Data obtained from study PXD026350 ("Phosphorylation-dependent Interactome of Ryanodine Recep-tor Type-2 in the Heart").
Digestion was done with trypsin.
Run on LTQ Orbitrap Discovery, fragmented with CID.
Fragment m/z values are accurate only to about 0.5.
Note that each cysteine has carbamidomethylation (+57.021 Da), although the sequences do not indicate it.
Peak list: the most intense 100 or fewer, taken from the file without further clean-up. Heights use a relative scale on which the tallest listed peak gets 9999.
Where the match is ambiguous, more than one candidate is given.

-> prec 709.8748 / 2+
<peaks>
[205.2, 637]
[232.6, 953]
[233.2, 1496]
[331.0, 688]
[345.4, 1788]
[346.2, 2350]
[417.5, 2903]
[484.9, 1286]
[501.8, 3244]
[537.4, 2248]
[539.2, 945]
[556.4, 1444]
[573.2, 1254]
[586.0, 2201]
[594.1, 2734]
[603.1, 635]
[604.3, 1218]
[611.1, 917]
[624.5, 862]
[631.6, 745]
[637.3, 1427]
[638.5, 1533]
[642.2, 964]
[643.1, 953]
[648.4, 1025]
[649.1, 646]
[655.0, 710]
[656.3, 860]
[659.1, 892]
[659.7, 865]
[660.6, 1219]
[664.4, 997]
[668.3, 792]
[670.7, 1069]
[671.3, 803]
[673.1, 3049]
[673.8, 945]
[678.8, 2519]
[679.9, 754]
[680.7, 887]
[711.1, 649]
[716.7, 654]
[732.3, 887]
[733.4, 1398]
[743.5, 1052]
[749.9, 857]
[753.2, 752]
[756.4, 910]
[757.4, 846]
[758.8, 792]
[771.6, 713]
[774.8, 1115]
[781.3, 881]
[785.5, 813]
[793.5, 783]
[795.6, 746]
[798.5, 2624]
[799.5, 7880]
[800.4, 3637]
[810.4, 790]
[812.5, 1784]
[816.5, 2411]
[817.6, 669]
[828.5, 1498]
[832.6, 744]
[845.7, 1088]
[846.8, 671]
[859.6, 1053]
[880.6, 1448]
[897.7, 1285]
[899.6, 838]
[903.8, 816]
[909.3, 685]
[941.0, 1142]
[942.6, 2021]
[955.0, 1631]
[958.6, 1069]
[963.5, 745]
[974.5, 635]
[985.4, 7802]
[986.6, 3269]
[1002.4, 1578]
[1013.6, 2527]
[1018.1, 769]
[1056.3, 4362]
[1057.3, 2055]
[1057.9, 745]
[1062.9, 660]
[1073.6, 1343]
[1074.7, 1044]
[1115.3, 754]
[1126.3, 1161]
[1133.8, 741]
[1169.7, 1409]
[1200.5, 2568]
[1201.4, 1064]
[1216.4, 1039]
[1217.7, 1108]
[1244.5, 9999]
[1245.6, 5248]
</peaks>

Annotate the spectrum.
1244.5 = b_10+, 799.5 = y_6-NH3+, 985.4 = b_8-NH3+ or y_7-NH3+, 1245.6 = b_10+ 13C, 800.4 = y_6-NH3+ 13C, 501.8 = y_7++ or b_8++, 417.5 = y_3+ or b_4+, 594.1 = y_9++, 798.5 = y_6-H2O+, 816.5 = y_6+, 346.2 = b_3+, 537.4 = y_8++, 1002.4 = y_7+ or b_8+, 233.2 = b_2+, 556.4 = y_4-NH3+, 1073.6 = y_8+, 1074.7 = y_8+ 13C, 817.6 = y_6+ 13C, 205.2 = a_2+, 974.5 = a_8+

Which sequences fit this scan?
1. TMLAWGWRIER [firm]